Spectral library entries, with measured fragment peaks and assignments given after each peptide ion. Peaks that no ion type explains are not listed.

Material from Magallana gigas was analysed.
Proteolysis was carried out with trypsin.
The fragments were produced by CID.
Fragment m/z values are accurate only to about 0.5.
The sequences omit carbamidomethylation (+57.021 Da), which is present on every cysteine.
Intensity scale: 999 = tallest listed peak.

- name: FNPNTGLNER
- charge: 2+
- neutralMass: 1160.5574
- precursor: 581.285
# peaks
{245.1, 25} b2-NH3; {262.2, 193} b2
{418.2, 34} y3; {442.0, 111} y8-H2O(2+)
{450.9, 999} y8(2+); {557.4, 40} b5-NH3
{558.4, 14} b5-NH3 isotope; {572.1, 277} p-H2O(2+)
{588.4, 55} y5; {689.4, 44} y6
{803.4, 22} y7; {883.5, 26} y8-NH3
{884.5, 16} y8-NH3 isotope; {900.5, 489} y8
{901.5, 226} y8 isotope
Est. probability: 99%